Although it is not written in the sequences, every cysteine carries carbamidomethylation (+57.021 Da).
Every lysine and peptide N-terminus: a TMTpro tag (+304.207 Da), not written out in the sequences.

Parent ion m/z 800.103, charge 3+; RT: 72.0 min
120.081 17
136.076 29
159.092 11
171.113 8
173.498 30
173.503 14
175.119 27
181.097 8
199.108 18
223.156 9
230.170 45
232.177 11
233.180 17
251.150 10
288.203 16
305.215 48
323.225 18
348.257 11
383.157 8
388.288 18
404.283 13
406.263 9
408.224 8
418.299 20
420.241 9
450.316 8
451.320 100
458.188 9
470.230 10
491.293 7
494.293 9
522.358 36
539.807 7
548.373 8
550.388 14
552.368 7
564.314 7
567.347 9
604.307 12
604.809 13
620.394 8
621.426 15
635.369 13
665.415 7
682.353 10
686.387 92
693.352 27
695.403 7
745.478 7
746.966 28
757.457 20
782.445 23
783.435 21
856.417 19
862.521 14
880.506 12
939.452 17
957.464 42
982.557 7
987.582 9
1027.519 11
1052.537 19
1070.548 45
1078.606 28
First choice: WSDYTLHLPTGSDVAK, high, 99%
Theoretical neutral mass: 2397.2826 Da | Measured neutral mass: 2397.287 Da | Residues the ladder does not order: S2-D3, P9-T10, G11-D13
Labelled peaks: y1 at 451.320 | tag ion at 305.215 | b6 at 1070.548 | b5 at 957.464 | y2 at 522.358 | imm. Y at 136.076 | y8 at 1078.606 | b3 at 693.352 | b6-H2O at 1052.537 | b4 at 856.417 | b5-H2O at 939.452 | y3 at 621.426 | b7++ 13C at 604.809 | b7++ at 604.307 | y6 at 880.506 | imm. W at 159.092 | internal PTGSD at 458.188 | y8++ at 539.807 | b1 at 491.293

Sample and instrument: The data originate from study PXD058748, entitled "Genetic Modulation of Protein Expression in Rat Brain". Sample species: Rattus norvegicus. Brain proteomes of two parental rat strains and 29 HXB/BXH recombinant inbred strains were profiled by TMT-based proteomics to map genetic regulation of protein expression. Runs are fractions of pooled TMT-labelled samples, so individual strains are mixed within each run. Peptides were produced with trypsin as the protease. Instrument: Orbitrap Fusion, HCD.